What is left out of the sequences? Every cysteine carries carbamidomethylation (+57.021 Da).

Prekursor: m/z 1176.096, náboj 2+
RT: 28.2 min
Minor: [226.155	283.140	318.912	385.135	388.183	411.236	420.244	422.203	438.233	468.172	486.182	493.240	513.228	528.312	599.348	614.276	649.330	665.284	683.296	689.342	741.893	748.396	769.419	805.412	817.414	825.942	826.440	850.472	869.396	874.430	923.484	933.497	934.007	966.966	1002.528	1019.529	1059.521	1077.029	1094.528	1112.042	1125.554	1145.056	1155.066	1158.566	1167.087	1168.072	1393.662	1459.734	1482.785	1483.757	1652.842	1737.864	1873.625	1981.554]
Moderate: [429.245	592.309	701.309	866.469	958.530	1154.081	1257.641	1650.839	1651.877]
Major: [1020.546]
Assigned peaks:
- 420.244: y4
- 689.342: y7
- 958.530: y9
- 1257.641: y12
- 1482.785: y14
- 741.893: y14^2
- 825.942: y16^2
- 933.497: y18^2
- 1019.529: y20^2
- 1077.029: y21^2
- 1125.554: y22^2
- 486.182: b5
- 614.276: b6
- 701.309: b7
- 869.396: b9
- 1094.528: b11
- 1393.662: b14
- 1059.521: b21^2
- 468.172: b5-H2O
- 683.296: b7-H2O
- 1167.087: precursor-H2O^2
- 385.135: internal PDGN(+0.98)
- 388.183: internal GN(+0.98)KS
- 513.228: internal PDGN(+0.98)K
- 826.440: y16^2 M+1
Interpretation: TPDGN(+0.98)KSPAPKPSDLRPGDVSSK (secure)
Molecular formula: C99H163N29O37 | Calculated monoisotopic mass: 2350.1765 Da | Cleavages seen: 12 of 22 | Taxon: Homo sapiens | Precursor neutral mass: 2350.177 Da | Residues whose order the peaks leave open: G4-N5, P8-A9, P10-K11, P12-D14, L15-R16, P17-D19, V20-S21, S22-K23

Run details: The analysed material came from Homo sapiens. Proteolysis was carried out with trypsin. The data were collected using HCD fragmentation.